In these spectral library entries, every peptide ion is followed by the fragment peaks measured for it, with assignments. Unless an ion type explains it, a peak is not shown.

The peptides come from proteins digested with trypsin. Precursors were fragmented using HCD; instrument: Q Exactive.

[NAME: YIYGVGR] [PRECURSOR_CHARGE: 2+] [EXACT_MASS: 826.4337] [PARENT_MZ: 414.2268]
mass/charge | Height (%) | Annotation
:-: | :-: | :-:
112.09 | 3 | immonium R-NH3
129.10 | 20 | internal GV-CO
129.11 | 1 | immonium R
136.08 | 97 | immonium Y
157.10 | 1 | internal GV
157.11 | 2 | y1-H2O
158.09 | 4 | y1-NH3
175.12 | 17 | y1
215.11 | 5 | y2-NH3
221.09 | 4 | internal YG
232.14 | 4 | y2
249.16 | 74 | a2
276.15 | 1 | y5++
277.16 | 8 | b2
314.18 | 2 | y3-NH3
320.16 | 2 | internal YGV
331.21 | 3 | y3
388.23 | 23 | y4
534.27 | 5 | y5-NH3
551.29 | 100 | y5
664.38 | 11 | y6
//
Confidence in the match: 99%